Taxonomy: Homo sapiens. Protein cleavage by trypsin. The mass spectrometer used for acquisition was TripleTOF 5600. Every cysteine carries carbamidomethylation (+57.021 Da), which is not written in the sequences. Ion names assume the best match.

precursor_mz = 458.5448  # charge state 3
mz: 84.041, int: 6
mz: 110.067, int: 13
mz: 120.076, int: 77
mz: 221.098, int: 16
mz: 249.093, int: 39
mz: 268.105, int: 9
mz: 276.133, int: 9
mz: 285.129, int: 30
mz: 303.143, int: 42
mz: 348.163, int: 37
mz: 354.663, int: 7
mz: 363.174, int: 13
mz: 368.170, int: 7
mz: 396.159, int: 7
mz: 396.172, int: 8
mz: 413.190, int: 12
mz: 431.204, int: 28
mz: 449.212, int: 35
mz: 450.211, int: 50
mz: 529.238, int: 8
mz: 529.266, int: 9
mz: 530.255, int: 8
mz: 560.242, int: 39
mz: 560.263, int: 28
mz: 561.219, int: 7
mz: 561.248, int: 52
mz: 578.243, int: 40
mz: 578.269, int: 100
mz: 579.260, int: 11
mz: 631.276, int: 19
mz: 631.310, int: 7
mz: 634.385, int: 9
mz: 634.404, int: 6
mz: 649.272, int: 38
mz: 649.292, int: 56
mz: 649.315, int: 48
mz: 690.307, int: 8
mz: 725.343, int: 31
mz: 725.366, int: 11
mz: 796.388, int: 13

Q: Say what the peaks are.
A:
* 303.143 = y2 +HF
* 450.211 = y3 +F
* 578.269 = y4 +Q
* 725.343 = y5 +F
* 363.174 = y5++
* 796.388 = y6 +A
* 348.163 = b3 +(pyro)-QHV
* 449.212 = b4 +T
* 649.292 = b6 +EA
* 560.263 = y4-H2O
* 561.248 = y4-NH3
* 354.663 = y5-NH3++
* 431.204 = b4-H2O
* 560.242 = b5-H2O
* 631.276 = b6-H2O
* 276.133 = internal FQ
* 413.190 = internal QFH

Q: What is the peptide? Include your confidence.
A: (pyro)-QHVTEAFQFHF, 99%

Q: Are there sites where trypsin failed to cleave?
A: Count: 0.